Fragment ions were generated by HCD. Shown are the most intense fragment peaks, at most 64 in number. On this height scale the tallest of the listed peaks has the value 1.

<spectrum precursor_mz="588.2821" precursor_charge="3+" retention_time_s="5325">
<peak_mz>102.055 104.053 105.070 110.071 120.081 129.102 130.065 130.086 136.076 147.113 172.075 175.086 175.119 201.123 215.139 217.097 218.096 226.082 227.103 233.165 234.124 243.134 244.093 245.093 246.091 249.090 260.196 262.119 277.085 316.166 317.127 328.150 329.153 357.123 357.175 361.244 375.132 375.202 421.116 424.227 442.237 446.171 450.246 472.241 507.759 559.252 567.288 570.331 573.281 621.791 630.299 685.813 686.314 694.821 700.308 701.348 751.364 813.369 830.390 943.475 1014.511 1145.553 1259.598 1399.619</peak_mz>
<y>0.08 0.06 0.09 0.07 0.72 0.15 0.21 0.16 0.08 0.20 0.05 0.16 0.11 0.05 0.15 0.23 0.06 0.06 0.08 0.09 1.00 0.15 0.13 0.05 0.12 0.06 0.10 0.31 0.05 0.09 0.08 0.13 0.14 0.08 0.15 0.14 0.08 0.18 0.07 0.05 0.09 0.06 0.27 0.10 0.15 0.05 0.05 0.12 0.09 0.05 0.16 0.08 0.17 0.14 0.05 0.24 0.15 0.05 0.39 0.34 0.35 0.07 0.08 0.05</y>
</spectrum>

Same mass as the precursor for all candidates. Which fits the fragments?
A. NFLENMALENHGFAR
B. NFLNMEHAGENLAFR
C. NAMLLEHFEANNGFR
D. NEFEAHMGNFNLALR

A, i.e. NFLENMALENHGFAR.

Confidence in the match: 0.99
Labelled peaks: 102.055 (E immonium), 104.053 (M immonium), 110.071 (H immonium), 120.081 (F immonium), 175.119 (y1), 215.139 (internal LE-CO), 218.096 (internal NM-CO), 226.082 (internal EN-H2O), 234.124 (a2), 243.134 (internal LE), 244.093 (internal EN), 245.093 (b2-NH3), 246.091 (internal NM), 262.119 (b2), 317.127 (internal NMA), 357.123 (internal ENM-H2O), 357.175 (internal LEN), 375.132 (internal ENM), 375.202 (b3), 446.171 (internal ENMA), 450.246 (y4), 472.241 (y8++), 507.759 (y9++), 573.281 (y10++), 621.791 (y11-NH3++), 630.299 (y11++), 685.813 (b12++), 686.314 (y12-NH3++), 694.821 (y12++), 701.348 (y6), 751.364 (y13++), 813.369 (y7-NH3), 830.390 (y7), 943.475 (y8), 1014.511 (y9), 1145.553 (y10), 1259.598 (y11)